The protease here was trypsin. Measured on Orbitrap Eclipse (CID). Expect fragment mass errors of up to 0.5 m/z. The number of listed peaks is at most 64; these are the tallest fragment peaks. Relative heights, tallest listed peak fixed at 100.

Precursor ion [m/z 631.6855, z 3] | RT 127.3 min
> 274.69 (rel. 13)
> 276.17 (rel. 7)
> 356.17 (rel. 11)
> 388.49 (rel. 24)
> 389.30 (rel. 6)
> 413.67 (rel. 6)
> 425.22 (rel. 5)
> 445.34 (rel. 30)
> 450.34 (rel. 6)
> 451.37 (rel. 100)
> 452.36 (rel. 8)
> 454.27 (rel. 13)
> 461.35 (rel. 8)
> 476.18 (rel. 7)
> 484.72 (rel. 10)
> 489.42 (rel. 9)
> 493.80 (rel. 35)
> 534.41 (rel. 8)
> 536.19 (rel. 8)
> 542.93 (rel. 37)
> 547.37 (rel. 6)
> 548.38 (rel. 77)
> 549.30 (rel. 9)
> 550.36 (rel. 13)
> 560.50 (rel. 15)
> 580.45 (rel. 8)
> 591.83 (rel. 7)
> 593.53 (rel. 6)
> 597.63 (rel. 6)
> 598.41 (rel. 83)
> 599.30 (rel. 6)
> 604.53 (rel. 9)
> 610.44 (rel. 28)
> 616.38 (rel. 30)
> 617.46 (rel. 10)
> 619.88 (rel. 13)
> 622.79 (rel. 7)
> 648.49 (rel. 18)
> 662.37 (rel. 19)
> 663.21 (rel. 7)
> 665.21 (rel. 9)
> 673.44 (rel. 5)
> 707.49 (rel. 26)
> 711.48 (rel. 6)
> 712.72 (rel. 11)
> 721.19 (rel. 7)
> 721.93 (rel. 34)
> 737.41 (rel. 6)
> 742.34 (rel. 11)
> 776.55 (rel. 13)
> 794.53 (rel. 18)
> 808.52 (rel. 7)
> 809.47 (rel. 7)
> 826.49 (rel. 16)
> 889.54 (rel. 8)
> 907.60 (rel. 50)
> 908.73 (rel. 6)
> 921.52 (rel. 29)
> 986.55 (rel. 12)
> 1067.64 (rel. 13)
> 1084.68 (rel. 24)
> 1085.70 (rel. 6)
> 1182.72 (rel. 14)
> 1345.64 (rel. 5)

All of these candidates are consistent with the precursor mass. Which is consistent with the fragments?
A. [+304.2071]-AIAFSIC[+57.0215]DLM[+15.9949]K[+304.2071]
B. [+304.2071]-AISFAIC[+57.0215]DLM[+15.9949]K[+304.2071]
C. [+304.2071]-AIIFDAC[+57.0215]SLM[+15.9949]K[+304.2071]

A. Ion matches (b and y): 17 for A, 14 for B and 6 for C.

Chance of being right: 0.99
Fragment matches:
356.17  y3++
445.34  b6-H2O++
451.37  y1+
452.36  y1+ M+1
454.27  b6++
461.35  a2+
489.42  b2+
493.80  y5++
534.41  b7++
550.36  y6++
560.50  b3+
580.45  y2-H2O+
591.83  b8++
598.41  y2+
599.30  y2+ M+1
648.49  b9++
707.49  b4+
711.48  y3+
721.93  b10++
776.55  b5-H2O+
794.53  b5+
808.52  y4-H2O+
826.49  y4+
889.54  b6-H2O+
907.60  b6+
908.73  b6+ M+1
986.55  y5+
1067.64  b7+
1182.72  b8+